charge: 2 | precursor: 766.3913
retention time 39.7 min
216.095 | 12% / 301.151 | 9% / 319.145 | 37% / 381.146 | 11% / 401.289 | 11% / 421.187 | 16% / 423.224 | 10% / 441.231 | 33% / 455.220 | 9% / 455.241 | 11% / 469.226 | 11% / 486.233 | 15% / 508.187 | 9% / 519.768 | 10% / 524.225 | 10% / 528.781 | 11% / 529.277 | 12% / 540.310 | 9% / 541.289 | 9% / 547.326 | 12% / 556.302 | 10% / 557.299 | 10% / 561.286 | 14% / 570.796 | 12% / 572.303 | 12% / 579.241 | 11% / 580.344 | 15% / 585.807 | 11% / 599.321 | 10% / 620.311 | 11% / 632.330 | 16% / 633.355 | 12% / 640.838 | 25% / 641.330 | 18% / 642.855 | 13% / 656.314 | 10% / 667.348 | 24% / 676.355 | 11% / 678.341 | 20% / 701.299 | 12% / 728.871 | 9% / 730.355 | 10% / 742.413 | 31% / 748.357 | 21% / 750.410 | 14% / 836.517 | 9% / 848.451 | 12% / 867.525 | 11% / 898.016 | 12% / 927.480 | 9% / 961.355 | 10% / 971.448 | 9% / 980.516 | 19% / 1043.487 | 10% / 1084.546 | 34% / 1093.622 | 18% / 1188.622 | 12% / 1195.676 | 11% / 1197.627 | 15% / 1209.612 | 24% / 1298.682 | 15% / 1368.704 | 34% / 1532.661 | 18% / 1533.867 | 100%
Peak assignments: 301.15 [b4]; 971.45 [b10]; 486.23 [b10(2+)]; 1084.55 [b11]; 1197.63 [b12]; 599.32 [b12(2+)]; 1298.68 [b13]; 728.87 [b15(2+)]; 216.10 [y3-H2O]; 640.84 [b13-H2O(2+)]; 676.36 [b14-H2O(2+)]
Suggested sequence: AAGTFGTDHLLLTASG 0.65
Observed mass: 1530.768 Da

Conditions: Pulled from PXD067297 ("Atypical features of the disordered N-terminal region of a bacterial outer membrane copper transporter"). The specimen is from Caulobacter vibrioides NA1000. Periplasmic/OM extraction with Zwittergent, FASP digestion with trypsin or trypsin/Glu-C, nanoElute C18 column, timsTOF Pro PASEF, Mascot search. Experimental condition: strain: NA1000; medium: PYE. The peptides come from proteins digested with trypsin. Tandem mass spectra were obtained on timsTOF Pro.